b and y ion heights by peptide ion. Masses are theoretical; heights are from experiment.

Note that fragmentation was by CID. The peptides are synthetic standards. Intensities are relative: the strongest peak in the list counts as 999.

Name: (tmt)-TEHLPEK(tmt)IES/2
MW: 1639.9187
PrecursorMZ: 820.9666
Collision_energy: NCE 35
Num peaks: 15
331.218 50 b1
460.260 210 b2
597.319 410 b3
647.382 300 b7^2
655.861 10 y9^2
703.924 320 b8^2
705.434 240 y4
710.403 599 b4
768.445 749 b9^2
834.477 30 y5
931.530 999 y6
936.499 110 b6
1044.614 200 y7
1181.673 220 y8
1310.715 40 y9

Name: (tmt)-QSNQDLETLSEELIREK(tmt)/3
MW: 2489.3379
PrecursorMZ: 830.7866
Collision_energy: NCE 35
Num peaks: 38
331.213 53 y3^2
358.229 160 b1
376.276 466 y1
387.755 27 y4^2
444.297 133 y5^2
445.261 93 b2
505.318 266 y2
508.819 200 y6^2
559.304 120 b3
616.856 67 y8^2
661.419 146 y3
687.362 146 b4
723.922 426 y10^2
774.503 306 y4
788.443 186 y11^2
802.389 999 b5
844.985 519 y12^2
887.588 186 y5
902.499 146 y13^2
915.473 186 b6
966.528 80 y14^2
993.521 173 b15^2
1016.630 120 y6
1023.549 133 y15^2
1044.516 400 b7
1058.042 506 b16^2
1067.065 706 y16^2
1145.564 160 b8
1232.705 133 y8
1258.648 67 b9
1345.680 67 b10
1446.837 67 y10
1474.722 53 b11
1575.879 27 y11
1603.765 40 b12
1688.963 27 y12
1716.849 13 b13
1803.990 13 y13

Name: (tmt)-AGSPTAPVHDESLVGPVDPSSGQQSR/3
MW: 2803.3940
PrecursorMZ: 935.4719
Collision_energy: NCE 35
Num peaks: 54
445.261 30 b3
524.293 90 b9^2
575.290 30 y5
579.281 30 y11^2
581.806 160 b10^2
643.361 40 b5
646.328 310 b11^2
657.326 30 y13^2
662.322 30 y6
689.844 470 b12^2
713.868 20 y14^2
714.398 190 b6
746.386 639 b13^2
749.354 40 y7
757.384 20 y15^2
795.920 859 b14^2
811.451 20 b7
821.905 20 y16^2
824.431 879 b15^2
846.406 959 y8
872.957 10 b16^2
879.419 10 y17^2
910.520 190 b8
922.491 100 b17^2
947.948 30 y18^2
961.433 140 y9
980.005 569 b18^2
1028.531 10 b19^2
1046.009 30 y20^2
1047.578 50 b9
1060.502 20 y10
1072.047 30 b20^2
1081.527 10 y21^2
1115.563 110 b21^2
1144.074 10 b22^2
1157.555 500 y11
1162.605 20 b10
1180.578 20 y23^2
1208.103 30 b23^2
1214.576 999 y12
1224.094 20 y24^2
1252.604 10 y25^2
1272.132 20 b24^2
1291.648 10 b11
1313.644 260 y13
1315.648 60 b25^2
1378.680 10 b12
1426.729 50 y14
1491.764 30 b13
1513.760 40 y15
1590.833 40 b14
1642.803 20 y16
1647.854 20 b15
1757.830 20 y17

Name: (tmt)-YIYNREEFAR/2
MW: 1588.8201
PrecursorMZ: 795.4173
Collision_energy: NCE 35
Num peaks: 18
393.234 999 b1
470.266 91 b5^2
506.318 272 b2
522.267 590 y4
534.787 91 b6^2
599.304 318 y9^2
651.310 227 y5
669.381 182 b3
672.843 182 b8^2
708.361 636 b9^2
783.424 182 b4
921.454 91 y7
939.525 227 b5
1068.568 590 b6
1084.517 91 y8
1197.610 954 b7
1344.679 91 b8
1415.716 681 b9

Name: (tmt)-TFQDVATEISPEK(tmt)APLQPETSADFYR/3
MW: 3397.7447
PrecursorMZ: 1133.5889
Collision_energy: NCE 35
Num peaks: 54
331.218 10 b1
478.286 50 b2
485.251 360 y3
600.278 30 y4
606.345 80 b3
607.278 20 y10^2
671.315 60 y5
712.346 20 y12^2
721.372 649 b4
747.865 10 y13^2
758.347 50 y6
820.440 200 b5
859.394 170 y7
891.477 180 b6
926.494 250 y14^2
953.022 779 b13^2
988.437 649 y8
991.015 50 y15^2
992.525 110 b7
1037.067 60 b15^2
1039.541 679 y16^2
1083.057 280 y17^2
1085.490 839 y9
1093.609 290 b16^2
1121.568 160 b8
1139.599 30 y18^2
1157.638 669 b17^2
1204.121 60 y19^2
1206.165 30 b18^2
1213.548 120 y10
1234.652 320 b9
1254.645 230 y20^2
1270.686 150 b19^2
1290.163 260 y21^2
1321.210 40 b20^2
1321.684 300 b10
1326.632 40 y11
1339.697 849 y22^2
1364.726 40 b21^2
1397.211 170 y23^2
1400.245 60 b22^2
1418.736 20 b11
1423.685 999 y12
1457.758 350 b23^2
1461.240 50 y24^2
1494.722 280 y13
1531.292 70 b24^2
1534.774 220 y25^2
1547.779 170 b12
1612.824 220 b25^2
1851.980 30 y14
1905.037 40 b13
1976.074 60 b14
1981.023 10 y15